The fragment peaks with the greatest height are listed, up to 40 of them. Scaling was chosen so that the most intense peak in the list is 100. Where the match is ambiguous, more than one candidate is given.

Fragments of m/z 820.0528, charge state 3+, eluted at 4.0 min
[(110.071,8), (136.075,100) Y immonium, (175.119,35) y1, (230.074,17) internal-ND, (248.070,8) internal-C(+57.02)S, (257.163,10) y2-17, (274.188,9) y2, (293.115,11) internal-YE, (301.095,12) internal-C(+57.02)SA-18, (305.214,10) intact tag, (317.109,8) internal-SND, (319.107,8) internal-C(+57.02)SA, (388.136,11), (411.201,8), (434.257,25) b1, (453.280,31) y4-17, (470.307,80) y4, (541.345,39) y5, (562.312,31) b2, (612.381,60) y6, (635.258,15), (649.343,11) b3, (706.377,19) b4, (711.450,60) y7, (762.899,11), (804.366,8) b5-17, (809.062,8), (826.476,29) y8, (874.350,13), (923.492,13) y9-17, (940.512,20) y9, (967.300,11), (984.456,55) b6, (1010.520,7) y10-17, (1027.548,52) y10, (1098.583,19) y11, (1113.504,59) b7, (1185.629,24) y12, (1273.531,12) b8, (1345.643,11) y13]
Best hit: (+304.21)-EQSGDYEC(+57.02)SASNDVAAPVVR
Certainty: secure, 99%
Formula: C95[13C]7H161N27[15N]2O39S | Calculated mass: 2457.1403 Da | Error: -1.5 ppm | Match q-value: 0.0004 | Taxon: Homo sapiens | Order not fixed by the main ion series: D5-Y6, P17-V18

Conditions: Species of origin: Homo sapiens. Sample details: run type: fraction series; material: spinal cord tissue; extract: high-pH reversed-phase peptide fraction; fraction: 28. Digestion protease: trypsin. The mass spectrometer used was Orbitrap Astral, with HCD as the fragmentation method.